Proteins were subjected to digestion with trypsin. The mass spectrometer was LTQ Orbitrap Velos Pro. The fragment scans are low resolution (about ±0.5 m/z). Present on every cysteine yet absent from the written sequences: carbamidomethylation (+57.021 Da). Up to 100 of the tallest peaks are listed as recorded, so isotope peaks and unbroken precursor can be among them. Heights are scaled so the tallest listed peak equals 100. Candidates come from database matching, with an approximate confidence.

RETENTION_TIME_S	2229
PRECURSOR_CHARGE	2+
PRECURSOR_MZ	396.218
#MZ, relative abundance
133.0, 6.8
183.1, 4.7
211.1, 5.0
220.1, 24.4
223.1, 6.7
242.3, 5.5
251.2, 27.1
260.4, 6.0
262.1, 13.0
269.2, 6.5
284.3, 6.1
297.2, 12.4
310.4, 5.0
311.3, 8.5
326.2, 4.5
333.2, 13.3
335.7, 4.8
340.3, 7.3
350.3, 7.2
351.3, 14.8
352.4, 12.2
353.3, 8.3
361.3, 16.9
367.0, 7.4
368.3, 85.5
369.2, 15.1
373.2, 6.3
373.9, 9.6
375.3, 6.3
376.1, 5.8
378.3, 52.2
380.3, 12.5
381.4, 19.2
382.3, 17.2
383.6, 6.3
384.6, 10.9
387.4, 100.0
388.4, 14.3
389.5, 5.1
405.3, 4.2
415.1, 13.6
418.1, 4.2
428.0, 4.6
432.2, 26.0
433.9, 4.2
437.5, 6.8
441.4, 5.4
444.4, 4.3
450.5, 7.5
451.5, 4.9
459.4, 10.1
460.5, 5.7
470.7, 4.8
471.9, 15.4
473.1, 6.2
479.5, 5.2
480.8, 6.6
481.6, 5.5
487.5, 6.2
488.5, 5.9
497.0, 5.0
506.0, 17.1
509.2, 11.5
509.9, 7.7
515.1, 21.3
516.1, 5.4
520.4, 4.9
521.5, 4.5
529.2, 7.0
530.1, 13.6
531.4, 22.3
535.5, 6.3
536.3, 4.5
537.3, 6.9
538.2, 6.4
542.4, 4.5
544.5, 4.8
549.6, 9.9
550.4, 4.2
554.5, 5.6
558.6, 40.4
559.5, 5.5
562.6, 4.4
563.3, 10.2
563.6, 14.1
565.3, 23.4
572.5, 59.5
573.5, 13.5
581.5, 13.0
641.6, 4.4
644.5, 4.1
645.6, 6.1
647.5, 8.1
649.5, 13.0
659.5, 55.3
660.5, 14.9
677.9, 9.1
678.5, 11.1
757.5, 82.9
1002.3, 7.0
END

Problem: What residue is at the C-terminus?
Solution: Asparagine, written N.

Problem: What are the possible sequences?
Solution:
1. LPTFLSN	0.90

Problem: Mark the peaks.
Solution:
m/z 133.0: y1
m/z 183.1: a2
m/z 211.1: b2
m/z 220.1: y2
m/z 284.3: a3
m/z 333.2: y3
m/z 387.4: p-H2O 2+
m/z 441.4: b4-H2O
m/z 459.4: b4
m/z 554.5: b5-H2O
m/z 563.3: y5-H2O
m/z 572.5: b5
m/z 573.5: b5 isotope
m/z 581.5: y5
m/z 641.6: b6-H2O
m/z 659.5: b6
m/z 660.5: b6 isotope
m/z 678.5: y6

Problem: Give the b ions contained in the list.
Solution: b2, b4, b5 and b6.

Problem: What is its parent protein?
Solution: DNA polymerase III, beta subunit (dnaN, A0AAE2JT59, Mycoplasma mycoides), residues 369 to 375.

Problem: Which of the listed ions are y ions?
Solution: y1, y2, y3, y5 and y6.

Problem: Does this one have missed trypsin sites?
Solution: None were missed.